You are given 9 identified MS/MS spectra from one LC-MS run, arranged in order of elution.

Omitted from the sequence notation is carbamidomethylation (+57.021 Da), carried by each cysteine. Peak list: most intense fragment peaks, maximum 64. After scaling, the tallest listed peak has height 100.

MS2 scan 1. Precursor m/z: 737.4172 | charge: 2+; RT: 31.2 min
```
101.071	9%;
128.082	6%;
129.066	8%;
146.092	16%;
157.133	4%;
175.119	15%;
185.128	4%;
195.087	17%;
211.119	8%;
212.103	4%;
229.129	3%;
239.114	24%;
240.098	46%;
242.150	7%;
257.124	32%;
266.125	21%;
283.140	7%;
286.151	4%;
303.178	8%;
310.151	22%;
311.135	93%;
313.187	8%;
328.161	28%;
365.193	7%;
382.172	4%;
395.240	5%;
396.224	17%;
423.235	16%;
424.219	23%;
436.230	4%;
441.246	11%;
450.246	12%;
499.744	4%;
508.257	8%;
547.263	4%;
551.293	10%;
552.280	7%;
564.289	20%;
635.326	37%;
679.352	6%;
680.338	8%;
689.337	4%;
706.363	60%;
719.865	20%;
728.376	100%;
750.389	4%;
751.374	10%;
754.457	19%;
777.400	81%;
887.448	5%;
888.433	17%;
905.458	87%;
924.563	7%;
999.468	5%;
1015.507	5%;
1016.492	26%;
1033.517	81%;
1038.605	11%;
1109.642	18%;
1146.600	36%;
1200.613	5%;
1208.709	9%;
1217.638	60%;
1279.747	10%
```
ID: GHAVANGLPVVAVNR
Estimated probability: 90%
Share of listed intensity explained: 11% | Bond coverage: 7 of 14
What each peak is:
b_3	266.125
y_7	754.457
y_11	1109.642
b_2	195.087
y_1	175.119
y_10	1038.605
y_13	1279.747
y_12	1208.709
b_4	365.193
y_9	924.563
b_5	436.230
Likely co-fragmented peptide: QQALQQAAANFQR, charge 2, m/z 737.38; its peaks: b_2 257.124, y_2 303.178, b_3 328.161, b_4 441.246, y_3 450.246, y_4 564.289, y_5 635.326, y_6 706.363, y_7 777.400, y_8 905.458, y_9 1033.517, y_10 1146.600, y_11 1217.638

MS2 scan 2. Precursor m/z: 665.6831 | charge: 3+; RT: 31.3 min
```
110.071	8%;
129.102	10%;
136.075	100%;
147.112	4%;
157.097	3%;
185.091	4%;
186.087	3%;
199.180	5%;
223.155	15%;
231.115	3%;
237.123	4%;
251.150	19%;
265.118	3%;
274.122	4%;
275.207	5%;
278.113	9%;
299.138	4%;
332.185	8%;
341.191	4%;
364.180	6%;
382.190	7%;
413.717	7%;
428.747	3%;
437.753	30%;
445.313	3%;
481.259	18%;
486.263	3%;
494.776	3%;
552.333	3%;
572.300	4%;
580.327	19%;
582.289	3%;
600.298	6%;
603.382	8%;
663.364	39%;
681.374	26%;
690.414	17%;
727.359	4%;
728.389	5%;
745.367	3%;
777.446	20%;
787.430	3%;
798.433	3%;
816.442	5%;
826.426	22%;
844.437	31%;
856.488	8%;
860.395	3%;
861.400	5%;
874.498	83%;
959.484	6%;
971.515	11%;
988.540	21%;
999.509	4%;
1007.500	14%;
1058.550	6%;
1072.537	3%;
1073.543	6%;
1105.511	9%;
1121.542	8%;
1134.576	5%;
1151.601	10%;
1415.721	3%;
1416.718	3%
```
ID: HIMVVTYYNPSSGTGIKK
Estimated probability: 99%
Share of listed intensity explained: 88% | Bond coverage: 14 of 17
What each peak is:
imm Y	136.075
y_9	874.498
b_6-H2O	663.364
b_7	844.437
y_9 2+	437.753
b_6	681.374
b_7-H2O	826.426
y_10	988.540
y_8	777.446
b_2	251.150
b_5	580.327
b_4	481.259
y_7	690.414
a_2	223.155
b_8	1007.500
y_10-NH3	971.515
y_11	1151.601
y_1-H2O	129.102
int. YN	278.113
y_9-H2O	856.488
b_6-H2O 2+	332.185
y_6	603.382
b_9	1121.542
imm H	110.071
b_7-H2O 2+	413.717
b_3	382.190
b_3-H2O	364.180
y_2	275.207
a_7	816.442
y_11-NH3	1134.576
y_1	147.112
int. TY-CO	237.123
int. PS	185.091
b_6 2+	341.191
y_10-NH3 2+	486.263
y_10 2+	494.776
int. PS-CO	157.097
a_5	552.333
y_4	445.313
int. TY	265.118
y_13 13C	1416.718
y_9-H2O 2+	428.747
int. MV	231.115
y_13	1415.721

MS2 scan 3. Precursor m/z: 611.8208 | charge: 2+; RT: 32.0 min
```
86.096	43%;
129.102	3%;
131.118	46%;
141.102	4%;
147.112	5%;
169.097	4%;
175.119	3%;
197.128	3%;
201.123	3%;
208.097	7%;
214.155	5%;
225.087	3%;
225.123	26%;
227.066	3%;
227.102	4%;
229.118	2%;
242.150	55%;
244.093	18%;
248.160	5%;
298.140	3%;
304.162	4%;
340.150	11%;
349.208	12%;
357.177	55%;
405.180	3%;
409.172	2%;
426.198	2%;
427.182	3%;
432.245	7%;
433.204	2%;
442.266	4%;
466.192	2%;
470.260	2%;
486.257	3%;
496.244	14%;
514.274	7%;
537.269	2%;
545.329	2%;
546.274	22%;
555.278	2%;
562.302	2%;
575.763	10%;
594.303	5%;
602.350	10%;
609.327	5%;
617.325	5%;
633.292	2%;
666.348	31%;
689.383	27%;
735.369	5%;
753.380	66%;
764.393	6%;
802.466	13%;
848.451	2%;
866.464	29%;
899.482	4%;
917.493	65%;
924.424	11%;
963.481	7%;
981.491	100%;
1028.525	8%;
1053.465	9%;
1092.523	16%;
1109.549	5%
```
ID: LQDLSGLM[+15.9949]TTK
Estimated probability: 99%
Share of listed intensity explained: 80% | Bond coverage: 10 of 10
What each peak is:
y_9	981.491
y_7	753.380
y_9-CH4SO	917.493
b_3	357.177
b_2	242.150
imm L/I	86.096
y_6	666.348
y_8	866.464
y_7-CH4SO	689.383
b_2-NH3	225.123
y_10-H2O 2+	546.274
int. QD	244.093
y_10-NH3	1092.523
y_4	496.244
y_8-CH4SO	802.466
y_3	349.208
b_3-NH3	340.150
y_6-CH4SO	602.350
y_9-H2O	963.481
y_4-CH4SO	432.245
y_7-H2O	735.369
a_2	214.155
y_5	609.327
y_1	147.112
y_10	1109.549
y_2	248.160
a_4	442.266
int. LS	201.123
y_1-H2O	129.102
int. SGLM[+15.9949]	405.180
int. DL	229.118
y_5-CH4SO	545.329
y_8-H2O	848.451
y_10 2+	555.278
b_4	470.260
Likely co-fragmented peptide: APECFAIEER, charge 2, m/z 611.28; its peaks: b_2 169.097, y_1 175.119, b_3 298.140, y_2 304.162, y_3 433.204, y_5 617.325, y_6 764.393, y_7 924.424, y_8 1053.465

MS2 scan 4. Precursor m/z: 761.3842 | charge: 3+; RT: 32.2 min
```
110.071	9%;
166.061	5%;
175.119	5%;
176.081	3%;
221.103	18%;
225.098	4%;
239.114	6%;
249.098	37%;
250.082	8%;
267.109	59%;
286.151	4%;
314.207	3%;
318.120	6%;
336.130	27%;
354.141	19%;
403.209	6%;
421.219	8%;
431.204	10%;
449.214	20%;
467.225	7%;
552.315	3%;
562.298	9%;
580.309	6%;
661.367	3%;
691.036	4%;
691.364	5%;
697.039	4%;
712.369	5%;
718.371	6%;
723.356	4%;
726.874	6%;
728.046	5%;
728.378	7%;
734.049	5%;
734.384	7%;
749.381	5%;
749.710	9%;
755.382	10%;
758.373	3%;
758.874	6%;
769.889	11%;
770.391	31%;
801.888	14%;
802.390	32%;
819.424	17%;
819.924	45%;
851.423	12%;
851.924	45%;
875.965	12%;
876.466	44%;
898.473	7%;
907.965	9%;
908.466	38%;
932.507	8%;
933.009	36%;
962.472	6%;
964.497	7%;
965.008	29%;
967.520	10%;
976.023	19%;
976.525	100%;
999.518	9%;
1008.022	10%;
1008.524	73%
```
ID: EHSLLVSAYYRPTTDVM[+15.9949]QR
Estimated probability: 90%
Share of listed intensity explained: 76% | Bond coverage: 9 of 18
What each peak is:
y_17-CH4SO 2+	976.525
y_17 2+	1008.524
b_2	267.109
y_14 2+	851.924
y_14-CH4SO 2+	819.924
y_15-CH4SO 2+	876.466
y_15 2+	908.466
b_2-H2O	249.098
y_16-CH4SO 2+	933.009
y_13 2+	802.390
y_13-CH4SO 2+	770.391
y_16 2+	965.008
b_3-H2O	336.130
b_4-H2O	449.214
b_3	354.141
b_8-H2O	819.424
prec-H2O 3+	755.382
b_16-H2O 2+	907.965
b_5-H2O	562.298
imm H	110.071
y_17-H2O 2+	999.518
b_4	467.225
y_12-CH4SO 2+	726.874
a_2	239.114
y_12 2+	758.874
b_5	580.309
y_18 3+	718.371
y_1	175.119
int. HS	225.098
y_2-NH3	286.151
y_11 2+	723.356
b_6-H2O	661.367

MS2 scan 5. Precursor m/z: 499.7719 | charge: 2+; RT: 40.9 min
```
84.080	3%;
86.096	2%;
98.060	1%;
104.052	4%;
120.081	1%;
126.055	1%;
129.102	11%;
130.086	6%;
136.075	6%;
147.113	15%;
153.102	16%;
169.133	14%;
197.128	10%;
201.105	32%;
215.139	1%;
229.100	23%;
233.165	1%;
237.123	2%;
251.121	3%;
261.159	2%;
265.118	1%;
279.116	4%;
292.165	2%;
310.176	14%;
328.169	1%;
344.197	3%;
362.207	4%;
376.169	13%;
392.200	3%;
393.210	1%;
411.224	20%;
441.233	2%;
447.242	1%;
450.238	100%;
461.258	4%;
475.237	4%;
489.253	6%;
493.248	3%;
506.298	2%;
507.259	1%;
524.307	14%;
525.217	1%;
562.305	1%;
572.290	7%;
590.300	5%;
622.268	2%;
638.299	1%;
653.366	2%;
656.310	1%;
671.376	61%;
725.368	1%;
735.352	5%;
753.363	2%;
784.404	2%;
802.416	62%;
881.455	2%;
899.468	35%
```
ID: VPMFLTYK
Estimated probability: 99%
Share of listed intensity explained: 92% | Bond coverage: 7 of 7
What each peak is:
y_7 2+	450.238
y_6	802.416
y_5	671.376
y_7	899.468
int. PM-CO	201.105
int. PM	229.100
y_3	411.224
y_1	147.113
y_2	310.176
y_4	524.307
a_2	169.133
int. PMF	376.169
y_1-H2O	129.102
b_2	197.128
y_1-NH3	130.086
imm Y	136.075
int. PMFL	489.253
int. PMFLT	590.300
int. MF	279.116
b_4	475.237
int. FLT	362.207
imm M	104.052
imm K-NH3	84.080
int. MFLT	493.248
int. FLT-H2O	344.197
int. MFL	392.200
int. MF-CO	251.121
y_5-H2O	653.366
y_6-H2O	784.404
y_7-H2O 2+	441.233
imm L/I	86.096
y_7-H2O	881.455
int. PMFLTY	753.363
int. FL	261.159
y_2-H2O	292.165
y_4-H2O	506.298
int. TY-CO	237.123
imm F	120.081
int. LT	215.139
int. TY	265.118
b_3	328.169
a_4	447.242
int. FL-CO	233.165
y_3-H2O	393.210

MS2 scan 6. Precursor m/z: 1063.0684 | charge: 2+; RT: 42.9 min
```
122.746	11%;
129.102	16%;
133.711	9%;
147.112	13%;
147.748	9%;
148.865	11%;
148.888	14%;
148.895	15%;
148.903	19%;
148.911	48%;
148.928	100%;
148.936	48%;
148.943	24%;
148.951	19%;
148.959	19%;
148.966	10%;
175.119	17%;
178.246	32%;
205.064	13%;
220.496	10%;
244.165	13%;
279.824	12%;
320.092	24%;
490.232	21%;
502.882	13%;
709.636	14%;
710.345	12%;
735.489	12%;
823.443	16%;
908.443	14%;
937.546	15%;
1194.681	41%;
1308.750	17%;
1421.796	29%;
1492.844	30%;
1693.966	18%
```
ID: M[+15.9949]GDLSLANIASVSDLHLKPK
Estimated probability: 90%
Share of listed intensity explained: 27% | Bond coverage: 9 of 19
What each peak is:
y_11	1194.681
y_14	1492.844
y_13	1421.796
b_3	320.092
y_1-H2O	129.102
y_8	937.546
b_2	205.064
y_2	244.165
y_1	147.112
y_6	735.489

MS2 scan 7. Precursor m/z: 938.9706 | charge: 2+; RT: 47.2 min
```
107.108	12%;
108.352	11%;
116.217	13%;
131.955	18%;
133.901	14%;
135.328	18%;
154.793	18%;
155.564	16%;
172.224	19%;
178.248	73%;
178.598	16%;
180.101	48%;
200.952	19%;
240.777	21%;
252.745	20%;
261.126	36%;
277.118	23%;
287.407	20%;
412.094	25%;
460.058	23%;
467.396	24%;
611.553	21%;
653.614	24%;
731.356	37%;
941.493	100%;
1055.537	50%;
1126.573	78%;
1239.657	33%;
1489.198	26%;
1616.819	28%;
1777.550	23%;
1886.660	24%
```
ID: LM[+15.9949]VDYIANPIWQQNR
Estimated probability: 90%
Share of listed intensity explained: 39% | Bond coverage: 6 of 14
What each peak is:
y_7	941.493
y_9	1126.573
y_8	1055.537
y_5	731.356
b_2	261.126
y_10	1239.657
y_13	1616.819

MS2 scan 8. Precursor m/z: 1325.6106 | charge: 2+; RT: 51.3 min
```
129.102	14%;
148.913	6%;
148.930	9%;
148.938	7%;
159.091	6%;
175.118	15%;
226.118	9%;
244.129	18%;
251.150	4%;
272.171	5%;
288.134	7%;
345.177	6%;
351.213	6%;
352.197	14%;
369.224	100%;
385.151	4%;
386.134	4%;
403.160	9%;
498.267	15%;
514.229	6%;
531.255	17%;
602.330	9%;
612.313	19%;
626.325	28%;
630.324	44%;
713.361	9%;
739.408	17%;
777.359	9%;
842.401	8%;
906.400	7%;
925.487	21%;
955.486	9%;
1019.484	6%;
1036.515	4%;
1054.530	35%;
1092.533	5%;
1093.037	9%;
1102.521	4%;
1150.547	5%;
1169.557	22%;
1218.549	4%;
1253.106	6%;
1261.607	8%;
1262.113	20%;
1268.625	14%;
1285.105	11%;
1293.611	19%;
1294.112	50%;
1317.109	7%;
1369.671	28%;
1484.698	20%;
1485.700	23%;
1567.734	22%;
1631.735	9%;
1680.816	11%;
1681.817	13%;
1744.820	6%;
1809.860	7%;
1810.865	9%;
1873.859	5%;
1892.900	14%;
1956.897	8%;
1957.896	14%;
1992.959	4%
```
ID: WTDKVM[+15.9949]ELM[+15.9949]DTVDEWIQEPPR
Estimated probability: 99%
Share of listed intensity explained: 83% | Bond coverage: 19 of 20
What each peak is:
y_3	369.224
prec-CH4SO 2+ 13C	1294.112
b_5	630.324
y_8	1054.530
y_11	1369.671
y_5	626.325
y_12 13C	1485.700
y_13-CH4SO	1567.734
y_9	1169.557
y_7	925.487
y_12	1484.698
b_5-H2O	612.313
prec-CH4SO 2+	1293.611
int. DK	244.129
y_6	739.408
b_4	531.255
y_4	498.267
y_1	175.118
y_10	1268.625
y_16-CH4SO 13C	1957.896
y_3-NH3	352.197
y_14-CH4SO 13C	1681.817
y_14-CH4SO	1680.816
y_15-CH4SO 13C	1810.865
y_13	1631.735
b_8-CH4SO	955.486
b_3	403.160
a_5	602.330
b_6-CH4SO	713.361
b_6	777.359
y_16-CH4SO	1956.897
b_7-CH4SO	842.401
y_15-CH4SO	1809.860
b_2	288.134
b_7	906.400
b_8	1019.484
imm W	159.091
int. TDK	345.177
b_4-NH3	514.229
y_14	1744.820
y_3-H2O	351.213
y_2	272.171
y_15	1873.859
b_9-CH4SO	1102.521
b_3-H2O	385.151
y_8-H2O	1036.515

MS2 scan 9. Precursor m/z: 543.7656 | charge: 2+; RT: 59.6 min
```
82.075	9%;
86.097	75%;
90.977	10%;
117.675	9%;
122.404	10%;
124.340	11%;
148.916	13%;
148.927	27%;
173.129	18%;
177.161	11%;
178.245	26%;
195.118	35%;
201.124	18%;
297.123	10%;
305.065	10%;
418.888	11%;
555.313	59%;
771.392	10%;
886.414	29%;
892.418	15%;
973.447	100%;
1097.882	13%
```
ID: LSSYCSTIR
Estimated probability: 90%
Share of listed intensity explained: 46% | Bond coverage: 2 of 8
What each peak is:
y_8	973.447
imm L/I	86.097
y_7	886.414
b_2	201.124
a_2	173.129

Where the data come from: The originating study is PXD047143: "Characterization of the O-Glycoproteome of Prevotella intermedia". The sample was obtained from Prevotella intermedia ATCC 25611 = DSM 20706. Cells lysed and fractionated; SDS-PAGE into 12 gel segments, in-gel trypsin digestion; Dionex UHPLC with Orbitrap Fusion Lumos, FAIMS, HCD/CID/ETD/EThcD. The sample: strain: ATCC 25611. Enzymatic digestion was performed using trypsin. Instrument of acquisition: Orbitrap Fusion Lumos.